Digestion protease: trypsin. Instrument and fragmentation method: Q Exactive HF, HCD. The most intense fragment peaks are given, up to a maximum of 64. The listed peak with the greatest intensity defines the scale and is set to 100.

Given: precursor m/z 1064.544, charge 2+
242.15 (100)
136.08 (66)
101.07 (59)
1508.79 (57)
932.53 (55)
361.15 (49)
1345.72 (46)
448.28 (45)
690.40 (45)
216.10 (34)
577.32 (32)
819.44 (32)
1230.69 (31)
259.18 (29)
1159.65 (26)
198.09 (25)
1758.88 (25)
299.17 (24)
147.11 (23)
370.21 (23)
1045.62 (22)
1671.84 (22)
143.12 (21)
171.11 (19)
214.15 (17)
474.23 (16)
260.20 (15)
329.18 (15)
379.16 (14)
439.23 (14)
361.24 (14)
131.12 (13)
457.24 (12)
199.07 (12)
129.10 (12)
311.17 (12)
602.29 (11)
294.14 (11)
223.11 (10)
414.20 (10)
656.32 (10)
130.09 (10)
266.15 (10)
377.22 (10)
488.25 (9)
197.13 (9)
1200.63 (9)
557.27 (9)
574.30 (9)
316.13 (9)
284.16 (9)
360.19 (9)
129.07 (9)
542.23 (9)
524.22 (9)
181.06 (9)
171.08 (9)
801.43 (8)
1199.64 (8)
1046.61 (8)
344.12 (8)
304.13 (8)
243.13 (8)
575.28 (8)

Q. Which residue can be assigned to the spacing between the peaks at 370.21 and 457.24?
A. The gap amounts to 87.03; the matching residue is serine (S) at residue mass 87.03.

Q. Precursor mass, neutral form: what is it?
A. Result 2127.073 Da; calc: (m/z − 1.00728) × 2.

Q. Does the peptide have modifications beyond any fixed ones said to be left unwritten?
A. The answer is no.

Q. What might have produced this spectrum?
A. {"AGIQSYYDANILELESTIK": "99%"}

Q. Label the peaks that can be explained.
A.
147.11 y1
260.20 y2
361.24 y3
448.28 y4
577.32 y5
690.40 y6
819.44 y7
932.53 y8
1045.62 y9
1159.65 y10
1230.69 y11
1345.72 y12
1508.79 y13
1671.84 y14
1758.88 y15
129.07 b2
242.15 b3
370.21 b4
457.24 b5
129.10 y1-H2O
130.09 y1-NH3
801.43 y7-H2O
439.23 b5-H2O
602.29 b6-H2O
101.07 a2
214.15 a3
143.12 int. GI-CO
171.11 int. GI
198.09 int. QS-H2O
216.10 int. QS
243.13 int. LE
299.17 int. GIQ
311.17 int. IQS-H2O
329.18 int. IQS
361.15 int. QSY-H2O
379.16 int. QSY
414.20 int. DANI
542.23 int. QSYY
136.08 immonium Y

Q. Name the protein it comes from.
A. AAA+ ATPase domain-containing protein (PCOR1329_LOCUS61818, A0ABN9VZQ6, Prorocentrum cordatum), residues 8 to 26; it is shared, with other genes numbering 1.

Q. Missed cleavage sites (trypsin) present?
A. No site was missed.

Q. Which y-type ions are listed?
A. y1, y2, y3, y4, y5, y6, y7, y8, y9, y10, y11, y12, y13, y14 and y15.